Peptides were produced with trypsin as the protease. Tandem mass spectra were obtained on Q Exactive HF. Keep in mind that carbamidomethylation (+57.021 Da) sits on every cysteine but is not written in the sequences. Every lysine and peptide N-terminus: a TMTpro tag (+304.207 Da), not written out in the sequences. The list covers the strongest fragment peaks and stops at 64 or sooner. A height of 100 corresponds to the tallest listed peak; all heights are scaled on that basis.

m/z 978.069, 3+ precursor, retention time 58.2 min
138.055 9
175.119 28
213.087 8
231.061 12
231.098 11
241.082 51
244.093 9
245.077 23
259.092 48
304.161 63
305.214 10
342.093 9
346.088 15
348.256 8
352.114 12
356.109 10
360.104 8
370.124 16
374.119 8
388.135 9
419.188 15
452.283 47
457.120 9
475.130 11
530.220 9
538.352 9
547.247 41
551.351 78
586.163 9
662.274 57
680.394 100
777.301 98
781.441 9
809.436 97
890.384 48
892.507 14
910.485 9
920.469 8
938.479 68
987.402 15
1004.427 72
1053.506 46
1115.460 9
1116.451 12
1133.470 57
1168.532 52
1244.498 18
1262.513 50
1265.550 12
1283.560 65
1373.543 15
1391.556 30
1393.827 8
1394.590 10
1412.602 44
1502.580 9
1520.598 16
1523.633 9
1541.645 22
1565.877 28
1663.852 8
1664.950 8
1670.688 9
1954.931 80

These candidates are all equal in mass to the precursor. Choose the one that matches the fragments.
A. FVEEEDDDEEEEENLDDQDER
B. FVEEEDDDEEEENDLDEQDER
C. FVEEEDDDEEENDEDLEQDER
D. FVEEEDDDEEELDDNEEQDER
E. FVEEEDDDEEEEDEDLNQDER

A
For the b and y ions, the match counts are 23 for A, 19 for B, 18 for C, 18 for D and 19 for E.

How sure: almost certain, 99%
Annotated peaks:
ion	m/z
y1	175.119
internal DD	231.061
internal EE-CO	231.098
internal EE-H2O	241.082
internal EN	244.093
internal ED	245.077
internal EE	259.092
y2	304.161
whole tag	305.214
internal EDD-H2O	342.093
internal DDD	346.088
internal EED-H2O	356.109
internal EDD	360.104
internal EEE-H2O	370.124
internal EED	374.119
internal EEE	388.135
y3	419.188
b1	452.283
internal EDDD	475.130
y4-NH3	530.220
y4	547.247
b2	551.351
y5	662.274
b3	680.394
y6	777.301
a4	781.441
b4	809.436
y7	890.384
a5	910.485
b5-H2O	920.469
b5	938.479
y8-NH3	987.402
y8	1004.427
b6	1053.506
y9-H2O	1115.460
y9-NH3	1116.451
y9	1133.470
b7	1168.532
y10-H2O	1244.498
y10	1262.513
b8-H2O	1265.550
b8	1283.560
y11-H2O	1373.543
y11	1391.556
b9-H2O	1394.590
b9	1412.602
y12-H2O	1502.580
y12	1520.598
b10-H2O	1523.633
b10	1541.645
b11	1670.688